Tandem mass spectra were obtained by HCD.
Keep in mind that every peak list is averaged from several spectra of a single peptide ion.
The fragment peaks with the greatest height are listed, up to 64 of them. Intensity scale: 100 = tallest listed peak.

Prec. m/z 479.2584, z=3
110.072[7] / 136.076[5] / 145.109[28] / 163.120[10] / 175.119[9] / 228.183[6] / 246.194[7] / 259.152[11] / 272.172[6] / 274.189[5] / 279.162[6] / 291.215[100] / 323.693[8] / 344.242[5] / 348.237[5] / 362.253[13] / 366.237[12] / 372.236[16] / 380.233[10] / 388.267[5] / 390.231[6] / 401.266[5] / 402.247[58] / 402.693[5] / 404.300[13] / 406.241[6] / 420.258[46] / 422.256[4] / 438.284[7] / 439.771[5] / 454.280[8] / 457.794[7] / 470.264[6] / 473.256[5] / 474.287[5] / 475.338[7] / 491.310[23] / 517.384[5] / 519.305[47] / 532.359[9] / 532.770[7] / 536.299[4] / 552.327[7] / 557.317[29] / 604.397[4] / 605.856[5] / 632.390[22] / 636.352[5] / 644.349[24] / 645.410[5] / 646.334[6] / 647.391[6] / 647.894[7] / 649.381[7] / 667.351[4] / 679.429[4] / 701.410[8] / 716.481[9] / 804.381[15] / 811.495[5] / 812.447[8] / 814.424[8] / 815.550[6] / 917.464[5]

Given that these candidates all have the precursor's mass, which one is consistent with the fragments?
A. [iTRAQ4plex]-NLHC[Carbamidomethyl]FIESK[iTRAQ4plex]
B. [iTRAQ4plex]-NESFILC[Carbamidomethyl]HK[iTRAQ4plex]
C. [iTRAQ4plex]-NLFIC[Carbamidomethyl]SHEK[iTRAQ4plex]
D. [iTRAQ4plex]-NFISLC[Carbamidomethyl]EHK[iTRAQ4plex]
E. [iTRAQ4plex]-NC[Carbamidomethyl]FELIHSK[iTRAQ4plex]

C.

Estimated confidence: 99%
Annotated peaks: y1 291.22, y2-H2O 402.25, b3 519.31, y2 420.26, y3 557.32, cleaved tag 145.11, y4 644.35, a3 491.31, b4 632.39, b2 372.24, y5 804.38, b1 259.15, Imm-H 110.07, y7^2 532.77, y3^2 279.16, y1-NH3 274.19, parent-H2O^3 473.26, y5^2 402.69, y6 917.46, a2 344.24, a4 604.40